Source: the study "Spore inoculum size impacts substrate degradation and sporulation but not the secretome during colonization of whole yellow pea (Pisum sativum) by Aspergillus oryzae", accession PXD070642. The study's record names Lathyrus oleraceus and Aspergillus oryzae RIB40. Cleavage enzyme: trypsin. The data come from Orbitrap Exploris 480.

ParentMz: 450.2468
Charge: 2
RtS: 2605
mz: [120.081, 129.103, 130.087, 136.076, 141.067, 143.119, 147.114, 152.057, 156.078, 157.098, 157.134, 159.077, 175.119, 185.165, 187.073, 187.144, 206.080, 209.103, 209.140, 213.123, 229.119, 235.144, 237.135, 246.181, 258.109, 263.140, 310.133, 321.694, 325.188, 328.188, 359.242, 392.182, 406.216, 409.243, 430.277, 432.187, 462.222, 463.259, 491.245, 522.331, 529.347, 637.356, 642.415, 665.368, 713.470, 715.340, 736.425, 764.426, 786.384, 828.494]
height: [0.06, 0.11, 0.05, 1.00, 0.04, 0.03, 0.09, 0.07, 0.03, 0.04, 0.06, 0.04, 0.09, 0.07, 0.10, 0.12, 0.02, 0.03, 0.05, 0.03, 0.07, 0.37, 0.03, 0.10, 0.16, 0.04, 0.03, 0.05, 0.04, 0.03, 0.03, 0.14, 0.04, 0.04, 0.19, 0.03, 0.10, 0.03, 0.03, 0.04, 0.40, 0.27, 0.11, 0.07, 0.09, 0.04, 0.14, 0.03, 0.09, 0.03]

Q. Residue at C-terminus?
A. It is lysine (K).

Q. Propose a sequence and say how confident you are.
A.
1) YVDLYVK, probability 99%

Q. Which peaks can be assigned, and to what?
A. y1 (147.114), y2 (246.181), y3 (409.243), y4 (522.331), y5 (637.356), y6 (736.425), b2 (263.140), b4 (491.245), y1-H2O (129.103), y1-NH3 (130.087), a2 (235.144), a4 (463.259), int DL (229.119), int VDL (328.188), int DLY (392.182), Imm-Y (136.076)
Apparently also in the isolation window: ADAIVAAIR, 2+, precursor 450.27. Ions: y1 (175.119), b2 (187.073), b3 (258.109), y3 (359.242), y4 (430.277), y5 (529.347), y7 (713.470), y8 (828.494)